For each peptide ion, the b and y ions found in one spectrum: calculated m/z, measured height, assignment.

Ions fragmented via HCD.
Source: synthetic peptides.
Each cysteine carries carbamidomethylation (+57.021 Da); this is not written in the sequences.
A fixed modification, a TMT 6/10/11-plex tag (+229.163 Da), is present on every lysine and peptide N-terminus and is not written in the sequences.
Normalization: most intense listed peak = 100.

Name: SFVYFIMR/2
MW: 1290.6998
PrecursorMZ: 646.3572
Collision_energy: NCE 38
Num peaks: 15
175.119 100 y1
306.159 12 y2
317.202 28 b1
365.191 1 y5²⁺
419.243 7 y3
464.271 30 b2
563.339 56 b3
566.312 7 y4
726.402 77 b4
729.375 12 y5
828.444 8 y6
873.471 55 b5
975.512 12 y7
986.555 16 b6
1117.595 6 b7

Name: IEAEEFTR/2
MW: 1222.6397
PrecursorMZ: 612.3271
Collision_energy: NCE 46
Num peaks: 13
175.119 100 y1
276.167 14 y2
343.254 35 b1
423.235 32 y3
472.297 73 b2
543.334 59 b3
552.278 25 y4
672.377 89 b4
681.320 5 y5
752.357 23 y6
801.419 44 b5
881.400 12 y7
948.488 4 b6

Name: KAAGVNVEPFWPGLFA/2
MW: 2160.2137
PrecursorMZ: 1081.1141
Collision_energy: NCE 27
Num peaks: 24
237.123 3 y2
350.207 2 y3
504.282 100 y5
587.428 4 b1
614.377 25 b8²⁺
658.465 2 b2
662.903 10 b9²⁺
690.361 19 y6
729.502 2 b3
736.437 71 b10²⁺
786.524 1 b4
829.477 75 b11²⁺
878.003 5 b12²⁺
885.592 6 b5
906.514 18 b13²⁺
934.482 14 y8
963.056 22 b14²⁺
999.635 3 b6
1036.590 11 b15²⁺
1063.525 2 y9
1098.703 10 b7
1227.746 43 b8
1471.867 10 b10
1657.947 17 b11

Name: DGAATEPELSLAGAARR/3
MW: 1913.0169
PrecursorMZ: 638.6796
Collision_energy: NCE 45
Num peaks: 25
175.119 94 y1
201.632 1 y3²⁺
265.662 2 y5²⁺
301.180 6 y6²⁺
331.220 2 y2
345.197 39 b1
357.722 5 y7²⁺
401.238 6 y8²⁺
402.219 29 b2
457.780 9 y9²⁺
473.256 100 b3
522.301 2 y10²⁺
530.316 11 y5
544.293 94 b4
570.828 13 y11²⁺
645.341 67 b5
714.437 5 y7
721.392 2 y14²⁺
774.383 76 b6
801.469 7 y8
870.460 2 b16²⁺
871.436 5 b7
914.553 3 y9
1000.478 13 b8
1140.648 3 y11

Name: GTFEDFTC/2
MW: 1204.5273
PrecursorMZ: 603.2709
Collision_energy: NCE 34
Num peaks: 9
179.048 61 y1
280.096 32 y2
287.192 3 b1
388.239 9 b2
535.308 11 b3
664.350 16 b4
779.377 100 b5
926.446 24 b6
1027.493 7 b7

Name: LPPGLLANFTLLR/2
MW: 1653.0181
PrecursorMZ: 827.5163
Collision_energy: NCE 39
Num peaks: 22
175.119 19 y1
288.203 3 y2
343.254 100 b1
401.287 3 y3
440.307 6 b2
502.335 4 y4
594.381 2 b4
607.866 9 y11²⁺
649.403 6 y5
656.393 36 y12²⁺
707.465 8 b5
763.446 9 y6
820.549 3 b6
834.483 17 y7
891.586 2 b7
947.567 12 y8
1005.629 2 b8
1060.651 3 y9
1117.673 12 y10
1214.726 22 y11
1311.778 65 y12
1479.914 1 b12

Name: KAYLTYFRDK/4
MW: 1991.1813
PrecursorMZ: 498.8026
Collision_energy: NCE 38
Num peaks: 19
294.218 22 b1²⁺
324.206 2 y3²⁺
329.736 20 b2²⁺
376.276 52 y1
397.740 2 y4²⁺
411.268 58 b3²⁺
467.810 55 b4²⁺
479.271 8 y5²⁺
491.303 62 y2
501.303 15 b8³⁺
518.334 100 b5²⁺
529.795 12 y6²⁺
539.645 18 b9³⁺
586.337 20 y7²⁺
599.865 38 b6²⁺
667.869 12 y8²⁺
673.400 10 b7²⁺
703.388 25 y9²⁺
1058.583 2 y6

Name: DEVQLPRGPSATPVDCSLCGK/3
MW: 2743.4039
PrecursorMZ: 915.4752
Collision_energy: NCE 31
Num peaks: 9
345.197 33 b1
433.297 33 y2
474.240 33 b2
593.328 67 y3
701.367 33 b4
814.451 67 b5
896.476 100 b15²⁺
953.475 100 y6
1264.623 33 y9

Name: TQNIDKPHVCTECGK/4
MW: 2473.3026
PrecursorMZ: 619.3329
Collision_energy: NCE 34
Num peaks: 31
297.168 7 y3²⁺
331.218 3 b1
376.276 9 y1
433.297 43 y2
459.276 7 b2
464.938 68 b8³⁺
492.228 5 y6²⁺
497.961 24 b9³⁺
541.762 2 y7²⁺
551.305 31 b10³⁺
558.634 15 y10³⁺
573.319 15 b3
579.848 100 b6²⁺
584.987 8 b11³⁺
593.328 57 y3
610.292 5 y8²⁺
628.001 21 b12³⁺
658.818 8 y9²⁺
672.685 2 y13³⁺
681.345 5 b13³⁺
696.904 63 b8²⁺
722.370 25 y4
746.438 13 b9²⁺
801.430 26 b5
823.418 29 y5
826.453 2 b10²⁺
837.447 3 y10²⁺
894.961 4 y11²⁺
941.498 3 b12²⁺
983.449 27 y6
1082.517 7 y7

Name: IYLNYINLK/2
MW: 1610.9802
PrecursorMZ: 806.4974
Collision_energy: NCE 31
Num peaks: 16
343.254 98 b1
376.276 64 y1
489.360 24 y2
506.318 63 b2
603.403 69 y3
619.402 50 b3
716.487 40 y4
733.445 45 b4
879.550 32 y5
896.508 46 b5
993.593 63 y6
1009.592 37 b6
1106.677 44 y7
1123.635 26 b7
1236.719 30 b8
1269.740 100 y8

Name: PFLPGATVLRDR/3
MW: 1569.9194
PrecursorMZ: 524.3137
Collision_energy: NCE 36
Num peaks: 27
175.119 100 y1
223.627 1 y3²⁺
280.169 4 y4²⁺
290.146 9 y2
327.223 3 b1
329.703 6 y5²⁺
380.227 9 y6²⁺
415.746 6 y7²⁺
444.257 2 y8²⁺
474.291 77 b2
492.783 51 y9²⁺
549.325 15 y10²⁺
587.375 97 b3
622.859 8 y11²⁺
658.399 5 y5
684.428 2 b4
698.911 77 b11²⁺
741.450 36 b5
759.447 6 y6
812.487 21 b6
830.484 4 y7
887.506 7 y8
913.534 12 b7
984.559 32 y9
1012.603 4 b8
1097.643 3 y10
1244.711 2 y11